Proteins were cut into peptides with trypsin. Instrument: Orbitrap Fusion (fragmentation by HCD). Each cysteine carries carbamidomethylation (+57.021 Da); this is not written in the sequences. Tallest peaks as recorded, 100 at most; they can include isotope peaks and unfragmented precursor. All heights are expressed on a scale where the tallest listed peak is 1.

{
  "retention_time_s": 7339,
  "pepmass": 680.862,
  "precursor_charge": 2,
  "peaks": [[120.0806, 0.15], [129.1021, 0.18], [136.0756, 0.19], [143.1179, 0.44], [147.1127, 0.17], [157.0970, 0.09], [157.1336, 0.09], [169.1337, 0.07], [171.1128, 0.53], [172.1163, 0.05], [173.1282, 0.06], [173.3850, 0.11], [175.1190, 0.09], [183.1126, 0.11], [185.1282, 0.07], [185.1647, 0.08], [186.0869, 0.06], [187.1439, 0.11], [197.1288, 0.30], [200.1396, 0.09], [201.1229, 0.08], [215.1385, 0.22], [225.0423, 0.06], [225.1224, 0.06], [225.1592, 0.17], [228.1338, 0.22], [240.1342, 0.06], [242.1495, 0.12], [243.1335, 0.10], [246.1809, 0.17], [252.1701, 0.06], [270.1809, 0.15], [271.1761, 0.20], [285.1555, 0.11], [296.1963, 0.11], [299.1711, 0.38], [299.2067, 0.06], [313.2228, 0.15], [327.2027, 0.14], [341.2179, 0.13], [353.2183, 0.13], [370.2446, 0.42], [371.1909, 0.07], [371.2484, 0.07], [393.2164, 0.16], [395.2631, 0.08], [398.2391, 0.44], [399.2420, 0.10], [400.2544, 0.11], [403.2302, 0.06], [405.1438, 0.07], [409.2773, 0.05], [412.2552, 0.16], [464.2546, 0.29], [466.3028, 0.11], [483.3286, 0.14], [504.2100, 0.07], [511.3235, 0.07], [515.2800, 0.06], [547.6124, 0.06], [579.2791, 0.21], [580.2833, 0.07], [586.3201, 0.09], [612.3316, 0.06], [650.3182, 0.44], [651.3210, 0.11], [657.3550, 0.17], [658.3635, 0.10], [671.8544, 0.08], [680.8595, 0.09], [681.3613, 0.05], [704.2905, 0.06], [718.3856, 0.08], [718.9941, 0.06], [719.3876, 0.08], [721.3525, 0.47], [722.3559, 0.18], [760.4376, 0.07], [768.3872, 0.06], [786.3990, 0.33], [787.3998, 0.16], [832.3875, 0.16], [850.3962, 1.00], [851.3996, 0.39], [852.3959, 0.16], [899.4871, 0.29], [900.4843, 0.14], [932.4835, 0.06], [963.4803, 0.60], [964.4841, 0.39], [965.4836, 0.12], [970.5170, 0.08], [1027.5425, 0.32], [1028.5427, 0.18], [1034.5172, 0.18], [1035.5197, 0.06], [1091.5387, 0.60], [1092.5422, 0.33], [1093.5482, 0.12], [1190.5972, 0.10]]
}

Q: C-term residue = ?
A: K, that is, lysine.

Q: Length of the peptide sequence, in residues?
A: It has 14 residues.

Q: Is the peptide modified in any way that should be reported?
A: Yes. On the peptide: oxidation on M12.

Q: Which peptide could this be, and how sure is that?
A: GLVGAIEAADAM(ox)VK, 0.99

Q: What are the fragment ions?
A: y8 at 850.40; y11 at 1091.54; y9 at 963.48; b2 at 171.11; y7 at 721.35; y6 at 650.32; b5 at 398.24; a2 at 143.12; a5 at 370.24; y8 13C at 851.40; y9 13C at 964.48; y11 13C at 1092.54; y8-CH4SO at 786.40; y11-CH4SO at 1027.54; y9-CH4SO at 899.49; y4 at 464.25; int(IE-CO) at 215.14; int(VGA) at 228.13; y5 at 579.28; y7 13C at 722.36; y10 at 1034.52; y1-H2O at 129.10; y11-CH4SO 13C at 1028.54; y7-CH4SO at 657.36; y1 at 147.11; y2 at 246.18; y3 at 393.22; y8-H2O at 832.39; y8 13C2 at 852.40; y8-CH4SO 13C at 787.40; b3 at 270.18; y9-CH4SO 13C at 900.48; a6 at 483.33; b4 at 327.20; int(LVGA) at 341.22; y11 13C2 at 1093.55; int(GAI) at 242.15; y9 13C2 at 965.48; y4-CH4SO at 400.25; y6 13C at 651.32; b5 13C at 399.24; y12 at 1190.60; int(IE) at 243.13; y7-CH4SO 13C at 658.36; y6-CH4SO at 586.32; int(AI-CO) at 157.13; int(VG) at 157.10; prec²⁺ at 680.86; y10-CH4SO at 970.52; prec-H2O²⁺ at 671.85; a5 13C at 371.25; b6 at 511.32; y5 13C at 580.28; int(GAIE) at 371.19; int(AI) at 185.13; int(ADAM(ox)) at 405.14; y10 13C at 1035.52; a4 at 299.21; y5-CH4SO at 515.28; b3-H2O at 252.17; int(IE-H2O) at 225.12; b2 13C at 172.12; prec²⁺ 13C at 681.36

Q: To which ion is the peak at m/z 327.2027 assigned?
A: m/z 327.2027 = b4; the first 4 residues (GLVG), charge 1+.

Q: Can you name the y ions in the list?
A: y1, y2, y3, y4, y5, y6, y7, y8, y9, y10, y11 and y12.

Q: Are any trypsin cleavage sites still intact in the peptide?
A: No site was missed.